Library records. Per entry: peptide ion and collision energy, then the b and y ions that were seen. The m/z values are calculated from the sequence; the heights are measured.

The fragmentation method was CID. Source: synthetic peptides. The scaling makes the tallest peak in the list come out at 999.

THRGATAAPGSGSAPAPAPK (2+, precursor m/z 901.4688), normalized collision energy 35
315.203|20 "y3"
395.215|70 "b3"
412.255|340 "y4"
452.236|20 "b4"
483.293|30 "y5"
523.274|60 "b5"
580.345|360 "y6"
611.800|60 "b14++"
624.321|30 "b6"
651.382|110 "y7"
660.326|40 "b15++"
695.358|260 "b7"
704.365|20 "y17++"
738.414|220 "y8"
744.371|140 "b17++"
766.395|999 "b8"
779.890|629 "b18++"
782.416|190 "y18++"
795.436|80 "y9"
828.416|60 "b19++"
850.945|60 "y19++"
863.448|60 "b9"
882.468|70 "y10"
920.470|30 "b10"
939.489|30 "y11"
1007.502|50 "b11"
1036.542|979 "y12"
1064.523|30 "b12"
1107.579|190 "y13"
1151.555|80 "b13"
1178.616|110 "y14"
1222.592|859 "b14"
1279.664|60 "y15"
1319.645|20 "b15"
1350.701|10 "y16"
1390.682|819 "b16"
1407.723|130 "y17"
1558.772|430 "b18"

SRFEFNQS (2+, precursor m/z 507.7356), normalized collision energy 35
234.108|50 "y2"
244.140|80 "b2"
348.151|80 "y3"
391.209|70 "b3"
455.214|999 "b7++"
464.220|20 "y7++"
495.220|60 "y4"
520.251|110 "b4"
624.262|20 "y5"
667.320|170 "b5"
771.331|70 "y6"
781.363|110 "b6"
909.421|50 "b7"

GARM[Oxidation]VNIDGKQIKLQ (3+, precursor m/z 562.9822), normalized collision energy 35
260.160|118 "y2"
285.167|29 "b3"
315.203|29 "y5++"
379.703|88 "b7++"
388.255|88 "y3"
407.761|999 "y7++"
465.727|118 "b9++"
501.340|235 "y4"
521.816|59 "y9++"
529.774|88 "b10++"
531.271|88 "b5"
593.803|118 "b11++"
628.372|59 "y11++"
629.398|382 "y5"
645.314|147 "b6"
650.346|206 "b12++"
714.393|294 "b13++"
757.493|59 "y6"
758.398|147 "b7"
770.935|705 "b14++"
779.940|59 "y13++"
814.515|88 "y7"
815.459|29 "y14++"
873.425|617 "b8"
929.541|88 "y8"
930.446|147 "b9"
1058.541|59 "b10"

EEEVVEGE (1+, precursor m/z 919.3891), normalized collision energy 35
259.092|20 "b2"
334.124|50 "y3"
388.135|90 "b3"
433.193|160 "y4"
487.203|280 "b4"
532.261|100 "y5"
586.272|669 "b5"
661.304|100 "y6"
715.314|999 "b6"
772.336|699 "b7"
790.346|40 "y7"

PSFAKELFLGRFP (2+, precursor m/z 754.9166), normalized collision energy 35
263.139|20 "y2"
332.160|40 "b3"
403.198|60 "b4"
419.240|30 "y3"
476.262|200 "y4"
531.293|70 "b5"
553.821|20 "y9++"
589.346|160 "y5"
623.851|340 "b11++"
660.335|40 "b6"
662.874|50 "y11++"
697.385|999 "b12++"
706.390|110 "y12++"
736.414|250 "y6"
773.419|70 "b7"
849.498|210 "y7"
920.488|80 "b8"
978.541|290 "y8"
1033.572|150 "b9"
1090.593|40 "b10"
1106.636|100 "y9"
1177.673|50 "y10"
1246.694|50 "b11"
1393.763|20 "b12"

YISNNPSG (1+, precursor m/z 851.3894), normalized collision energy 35
260.124|60 "y3"
277.155|20 "b2"
364.187|20 "b3"
374.167|90 "y4"
478.230|20 "b4"
488.210|50 "y5"
575.242|739 "y6"
592.273|999 "b5"
688.326|10 "y7"
689.325|50 "b6"
776.357|110 "b7"

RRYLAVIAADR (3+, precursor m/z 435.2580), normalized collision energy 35
157.108|40 "b2++"
175.119|320 "y1"
238.640|20 "b3++"
273.156|50 "y5++"
290.146|20 "y2"
295.182|40 "b4++"
313.210|30 "b2"
322.690|40 "y6++"
330.701|90 "b5++"
358.208|40 "y7++"
361.183|110 "y3"
380.235|130 "b6++"
414.751|90 "y8++"
472.295|120 "b8++"
507.814|190 "b9++"
545.304|250 "y5"
565.327|999 "b10++"
574.333|130 "y10++"
589.357|10 "b4"
644.373|130 "y6"
660.394|20 "b5"
715.410|30 "y7"
759.462|30 "b6"
828.494|10 "y8"
991.557|20 "y9"

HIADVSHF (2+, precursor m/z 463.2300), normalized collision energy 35
166.086|50 "y1"
219.111|60 "b4++"
245.126|20 "y4++"
251.150|569 "b2"
302.640|20 "y5++"
303.145|150 "y2"
322.187|30 "b3"
338.158|10 "y6++"
380.690|579 "b7++"
390.177|350 "y3"
437.214|250 "b4"
489.246|230 "y4"
536.283|60 "b5"
604.273|100 "y5"
623.315|220 "b6"
675.310|999 "y6"
760.374|40 "b7"
788.394|140 "y7"